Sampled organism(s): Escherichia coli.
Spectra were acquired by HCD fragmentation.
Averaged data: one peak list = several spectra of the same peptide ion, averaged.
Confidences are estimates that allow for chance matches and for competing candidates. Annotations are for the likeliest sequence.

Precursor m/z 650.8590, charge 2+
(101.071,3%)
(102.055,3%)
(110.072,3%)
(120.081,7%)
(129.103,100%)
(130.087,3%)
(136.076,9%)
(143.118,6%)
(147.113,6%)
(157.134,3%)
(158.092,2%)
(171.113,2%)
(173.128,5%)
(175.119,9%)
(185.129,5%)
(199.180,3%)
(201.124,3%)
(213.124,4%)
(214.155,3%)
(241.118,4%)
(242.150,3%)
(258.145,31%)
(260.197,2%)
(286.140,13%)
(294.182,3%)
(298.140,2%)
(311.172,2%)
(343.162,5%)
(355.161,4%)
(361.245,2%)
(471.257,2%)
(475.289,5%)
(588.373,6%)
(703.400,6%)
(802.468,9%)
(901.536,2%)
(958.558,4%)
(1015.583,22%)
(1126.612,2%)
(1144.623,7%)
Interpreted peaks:
147.113  y1
260.197  y2
361.245  y3
475.289  y4
588.373  y5
703.400  y6
802.468  y7
901.536  y8
958.558  y9
1015.583  y10
1144.623  y11
286.140  b2
343.162  b3
130.087  y1-NH3
1126.612  y11-H2O
129.103  a1
258.145  a2
102.055  immonium E
Rank 1: [+57.0215]-VEGGVVDLNTLK (confident, 99%)
Elemental formula: C56H97N15O20
Theoretical neutral mass: 1299.7034 Da
Intensity explained: 72%
Bond coverage: 11 of 11
Protein match: Large ribosomal subunit protein uL15 (rplO, P02413)
Protein's organism: Escherichia coli
Stretches of unproven order: none